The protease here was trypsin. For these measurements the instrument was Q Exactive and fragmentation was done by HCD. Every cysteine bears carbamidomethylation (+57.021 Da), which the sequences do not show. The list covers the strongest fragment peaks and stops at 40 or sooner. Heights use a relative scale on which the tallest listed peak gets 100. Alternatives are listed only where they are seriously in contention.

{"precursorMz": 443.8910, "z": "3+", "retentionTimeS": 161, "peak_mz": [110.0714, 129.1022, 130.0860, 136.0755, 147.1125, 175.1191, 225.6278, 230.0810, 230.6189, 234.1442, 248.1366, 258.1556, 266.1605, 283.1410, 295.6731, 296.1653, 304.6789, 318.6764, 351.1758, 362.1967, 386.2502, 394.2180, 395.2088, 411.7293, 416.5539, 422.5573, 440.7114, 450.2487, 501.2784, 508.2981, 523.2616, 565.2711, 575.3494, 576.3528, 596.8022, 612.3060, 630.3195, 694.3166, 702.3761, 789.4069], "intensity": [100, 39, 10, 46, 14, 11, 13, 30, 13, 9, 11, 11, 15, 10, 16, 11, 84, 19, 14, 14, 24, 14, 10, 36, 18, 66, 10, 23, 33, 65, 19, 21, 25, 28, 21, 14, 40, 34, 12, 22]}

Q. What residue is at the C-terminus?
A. Lysine [K].

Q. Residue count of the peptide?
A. Residue count: 10.

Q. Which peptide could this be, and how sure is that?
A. HKQELEDM[Oxidation]RK 99%

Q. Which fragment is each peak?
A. H immonium = 110.0714; y_1-18 = 129.1022; y_1-17 = 130.0860; y_1 = 147.1125; y_3^2 = 225.6278; b_2 = 266.1605; y_4^2 = 283.1410; b_5^2 = 318.6764; y_3-64 = 386.2502; b_3 = 394.2180; p-64^3 = 422.5573; b_7^2 = 440.7114; y_3 = 450.2487; y_4-64 = 501.2784; b_4 = 523.2616; y_4 = 565.2711; y_9^2 = 596.8022; y_5-64 = 630.3195; y_5 = 694.3166

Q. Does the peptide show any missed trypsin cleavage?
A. The count is 2, after K2 and R9.

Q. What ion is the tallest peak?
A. Peak m/z 110.0714 -> H immonium: the immonium ion of histidine.